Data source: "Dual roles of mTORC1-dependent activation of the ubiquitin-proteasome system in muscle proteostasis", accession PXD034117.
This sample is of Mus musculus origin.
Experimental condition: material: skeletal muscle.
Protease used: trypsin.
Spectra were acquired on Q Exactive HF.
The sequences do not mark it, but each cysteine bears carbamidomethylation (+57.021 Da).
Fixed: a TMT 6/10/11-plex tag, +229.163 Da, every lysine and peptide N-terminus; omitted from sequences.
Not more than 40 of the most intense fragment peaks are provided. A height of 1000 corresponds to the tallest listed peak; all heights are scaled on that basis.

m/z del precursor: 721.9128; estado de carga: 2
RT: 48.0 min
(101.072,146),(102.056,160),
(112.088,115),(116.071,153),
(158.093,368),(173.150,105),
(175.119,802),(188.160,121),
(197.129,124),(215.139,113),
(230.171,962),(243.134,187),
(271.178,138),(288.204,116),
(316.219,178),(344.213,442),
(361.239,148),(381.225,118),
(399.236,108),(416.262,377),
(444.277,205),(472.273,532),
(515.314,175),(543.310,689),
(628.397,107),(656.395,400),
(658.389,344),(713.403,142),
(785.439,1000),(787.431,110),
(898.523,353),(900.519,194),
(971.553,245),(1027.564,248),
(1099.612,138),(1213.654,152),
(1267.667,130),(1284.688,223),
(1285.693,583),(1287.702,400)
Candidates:
  NQALELEQLR, confident
Formula: C59[13C]4H108N17[15N]O20 | Share of listed intensity explained: 80% | Bonds covered: 9 of 9 | Taxon: Mus musculus | Precursor neutral mass: 1441.811 Da
Assigned peaks:
(101.072,146) "imm(Q)",(102.056,160) "imm(E)",
(112.088,115) "imm(R-NH3)",(116.071,153) "none",
(158.093,368) "y1-NH3",(173.150,105) "none",
(175.119,802) "y1",(188.160,121) "none",
(197.129,124) "none",(215.139,113) "int LE-CO",
(230.171,962) "intact tag",(243.134,187) "int LE",
(271.178,138) "y2-NH3",(288.204,116) "y2",
(316.219,178) "a1",(344.213,442) "b1",
(361.239,148) "none",(381.225,118) "none",
(399.236,108) "y3-NH3",(416.262,377) "y3",
(444.277,205) "a2",(472.273,532) "b2",
(515.314,175) "a3",(543.310,689) "b3",
(628.397,107) "a4",(656.395,400) "b4",
(658.389,344) "y5",(713.403,142) "parent-NH3^2",
(785.439,1000) "b5",(787.431,110) "y6",
(898.523,353) "b6",(900.519,194) "y7",
(971.553,245) "y8",(1027.564,248) "b7",
(1099.612,138) "y9",(1213.654,152) "none",
(1267.667,130) "none",(1284.688,223) "none",
(1285.693,583) "none",(1287.702,400) "none"